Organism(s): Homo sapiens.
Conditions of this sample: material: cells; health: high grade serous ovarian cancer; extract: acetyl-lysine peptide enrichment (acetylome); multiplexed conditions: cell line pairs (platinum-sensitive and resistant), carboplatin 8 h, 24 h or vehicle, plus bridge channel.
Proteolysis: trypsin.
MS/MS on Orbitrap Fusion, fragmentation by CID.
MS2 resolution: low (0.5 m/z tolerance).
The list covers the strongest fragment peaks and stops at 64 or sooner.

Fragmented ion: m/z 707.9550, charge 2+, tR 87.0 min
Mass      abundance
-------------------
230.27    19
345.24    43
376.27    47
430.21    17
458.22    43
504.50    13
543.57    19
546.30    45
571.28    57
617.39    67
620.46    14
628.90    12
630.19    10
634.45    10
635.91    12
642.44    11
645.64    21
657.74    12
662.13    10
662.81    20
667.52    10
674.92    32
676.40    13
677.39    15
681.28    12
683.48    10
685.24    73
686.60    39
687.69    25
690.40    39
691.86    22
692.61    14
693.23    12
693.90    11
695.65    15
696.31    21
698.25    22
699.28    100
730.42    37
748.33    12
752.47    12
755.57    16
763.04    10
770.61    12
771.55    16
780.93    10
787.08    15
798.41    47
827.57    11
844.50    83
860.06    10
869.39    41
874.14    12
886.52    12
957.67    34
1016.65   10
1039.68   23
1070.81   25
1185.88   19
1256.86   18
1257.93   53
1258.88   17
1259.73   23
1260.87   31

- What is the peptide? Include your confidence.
  (+229.16)-DLINLAK(+42.01)K(+229.16), very strong

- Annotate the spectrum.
  345.24: b(1)
376.27: y(1)
430.21: a(2)
458.22: b(2)
546.30: y(2)
571.28: b(3)
617.39: y(3)
685.24: b(4)
699.28: precursor-H2O^2
730.42: y(4)
798.41: b(5)
844.50: y(5)
869.39: b(6)
957.67: y(6)
1039.68: b(7)
1070.81: y(7)

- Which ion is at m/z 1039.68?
  m/z 1039.68 = b(7); the first 7 residues (DLINLAK), charge 1+.

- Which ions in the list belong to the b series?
  b1, b2, b3, b4, b5, b6 and b7.

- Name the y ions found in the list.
  y1, y2, y3, y4, y5, y6 and y7.

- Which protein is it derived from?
  rRNA 2'-O-methyltransferase fibrillarin (FBL, P22087), residues 199 to 206.